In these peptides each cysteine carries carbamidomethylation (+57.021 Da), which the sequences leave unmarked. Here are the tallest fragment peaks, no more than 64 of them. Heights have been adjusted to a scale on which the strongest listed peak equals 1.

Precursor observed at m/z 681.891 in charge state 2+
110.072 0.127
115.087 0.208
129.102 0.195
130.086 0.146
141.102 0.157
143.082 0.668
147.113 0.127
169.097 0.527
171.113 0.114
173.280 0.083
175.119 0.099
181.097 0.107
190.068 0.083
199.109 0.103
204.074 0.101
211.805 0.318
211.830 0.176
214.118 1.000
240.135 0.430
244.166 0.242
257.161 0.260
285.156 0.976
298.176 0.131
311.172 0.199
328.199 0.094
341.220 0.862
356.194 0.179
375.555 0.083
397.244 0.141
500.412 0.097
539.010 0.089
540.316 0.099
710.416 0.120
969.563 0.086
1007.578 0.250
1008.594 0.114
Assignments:
115.087 → a2+
129.102 → y1-H2O+
130.086 → y1-NH3+
141.102 → internal-AP-CO
143.082 → b2+
147.113 → y1+
169.097 → internal-AP
171.113 → internal-VA
181.097 → internal-PT-H2O
199.109 → internal-PT
214.118 → b3+
240.135 → internal-AAP
244.166 → y2+
257.161 → a4+
285.156 → b4+
298.176 → internal-PTV
311.172 → internal-AAAP
328.199 → a5+
341.220 → y3+
356.194 → b5+
397.244 → internal-PTVV
540.316 → y5+
710.416 → y7+
1007.578 → y10+
Likeliest peptide: AAAAAPTVVAAQPPK (very strong)
Mods: none; Monoisotopic mass: 1361.7667 Da; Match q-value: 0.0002; Source protein: Pilus assembly protein FimV (fimV, Q0K8H2); Organism: Cupriavidus necator; Observed mass: 1361.767 Da; Stretches of unproven order: P6-V8, V9-A10, A11-Q12

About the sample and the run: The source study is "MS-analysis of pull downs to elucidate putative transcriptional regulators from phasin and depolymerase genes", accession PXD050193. The biological source of the sample is Cupriavidus necator H16. Experimental condition: strain: Re2058/pCB113 (derived from H16); material: promoter pull-down eluate from crude protein extract; medium: mineral salts medium with canola oil and urea; treatment: promoter DNA pull-down. Protease: trypsin. Which instrument? Q Exactive HF. The peak lists were processed by MaxQuant, which moves fragments of known charge to their 1+ m/z.